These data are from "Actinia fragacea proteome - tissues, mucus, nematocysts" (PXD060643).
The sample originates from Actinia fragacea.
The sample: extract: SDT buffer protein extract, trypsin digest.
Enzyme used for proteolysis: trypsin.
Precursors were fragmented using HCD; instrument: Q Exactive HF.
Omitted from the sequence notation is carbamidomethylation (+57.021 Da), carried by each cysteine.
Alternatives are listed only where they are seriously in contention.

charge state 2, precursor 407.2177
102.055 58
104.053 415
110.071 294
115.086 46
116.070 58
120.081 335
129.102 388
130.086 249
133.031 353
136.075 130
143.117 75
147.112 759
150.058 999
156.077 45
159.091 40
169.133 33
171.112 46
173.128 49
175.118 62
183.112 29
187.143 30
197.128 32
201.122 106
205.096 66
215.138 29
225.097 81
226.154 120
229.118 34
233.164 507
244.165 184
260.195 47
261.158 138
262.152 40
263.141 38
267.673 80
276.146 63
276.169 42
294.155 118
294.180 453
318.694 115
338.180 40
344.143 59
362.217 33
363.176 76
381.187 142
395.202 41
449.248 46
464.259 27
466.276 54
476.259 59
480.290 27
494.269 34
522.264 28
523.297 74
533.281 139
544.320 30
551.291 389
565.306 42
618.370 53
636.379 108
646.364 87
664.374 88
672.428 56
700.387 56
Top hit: GVHSIGLM [98%]
Mods: none | Matched intensity: 43% | Backbone bonds with an ion: 5 of 7 | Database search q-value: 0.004 | Protein: Small ribosomal subunit protein uS2 (LOC116294281, A0A6P8HMW0) | Protein positions: 167-174 | Measured neutral mass: 812.421 Da | Peptide ends: one end was not made by the enzyme | Order not shown by the fragments: G1-H3
Peak labels:
104.053 immonium M
110.071 immonium H
129.102 a2
150.058 y1
263.141 y2
276.146 b6++
294.155 b3
338.180 internal-HSI
363.176 b4-H2O
381.187 b4
395.202 internal-HSIG
466.276 a5
476.259 b5-H2O
494.269 b5
523.297 a6
533.281 b6-H2O
551.291 b6
636.379 a7
646.364 b7-H2O
664.374 b7